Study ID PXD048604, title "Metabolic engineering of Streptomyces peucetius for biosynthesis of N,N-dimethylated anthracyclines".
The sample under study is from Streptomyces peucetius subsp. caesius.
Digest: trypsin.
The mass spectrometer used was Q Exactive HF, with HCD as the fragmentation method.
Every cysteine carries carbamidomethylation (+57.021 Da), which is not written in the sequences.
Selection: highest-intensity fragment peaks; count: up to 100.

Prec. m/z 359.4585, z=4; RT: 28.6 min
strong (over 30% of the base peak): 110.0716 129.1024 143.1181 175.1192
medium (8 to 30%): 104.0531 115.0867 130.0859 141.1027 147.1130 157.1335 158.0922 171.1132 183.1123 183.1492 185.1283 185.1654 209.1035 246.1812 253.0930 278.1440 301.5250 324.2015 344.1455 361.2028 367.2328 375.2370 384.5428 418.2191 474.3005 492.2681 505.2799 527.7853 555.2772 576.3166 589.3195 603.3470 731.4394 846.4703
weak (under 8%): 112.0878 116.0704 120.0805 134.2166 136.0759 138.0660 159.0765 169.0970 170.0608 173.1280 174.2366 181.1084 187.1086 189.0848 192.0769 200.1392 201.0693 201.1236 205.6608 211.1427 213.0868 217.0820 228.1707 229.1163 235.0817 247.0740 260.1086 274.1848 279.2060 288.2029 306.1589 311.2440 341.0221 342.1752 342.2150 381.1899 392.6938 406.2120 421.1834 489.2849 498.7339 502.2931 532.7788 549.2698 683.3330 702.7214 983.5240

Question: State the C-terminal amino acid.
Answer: Arginine (R)

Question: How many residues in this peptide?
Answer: It has 13 residues.

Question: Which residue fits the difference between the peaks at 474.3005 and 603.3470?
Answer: Difference 129.0465, in line with glutamate (E) (residue mass 129.0426).

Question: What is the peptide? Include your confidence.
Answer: LGLPAHDKEVTVR
Confidence: firm

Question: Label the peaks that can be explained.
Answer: 175.1192 y1, 274.1848 y2, 375.2370 y3, 474.3005 y4, 603.3470 y5, 731.4394 y6, 846.4703 y7, 983.5240 y8, 492.2681 y8^2, 527.7853 y9^2, 576.3166 y10^2, 384.5428 y10^3, 171.1132 b2, 158.0922 y1-17, 143.1181 a2, 141.1027 PA-28 internal, 169.0970 PA internal, 173.1280 VT-28 internal, 181.1084 AH-28 internal, 183.1123 VT-18 internal, 183.1492 LP-28 internal, 201.1236 VT internal, 209.1035 AH internal, 211.1427 LP internal, 229.1163 EV internal, 253.0930 HD internal, 306.1589 PAH internal, 381.1899 HDK internal, 421.1834 PAHD internal, 110.0716 immonium H, 112.0878 immonium R-17

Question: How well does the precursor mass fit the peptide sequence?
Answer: The calculated m/z is 359.4570, so the error is +4.1 ppm.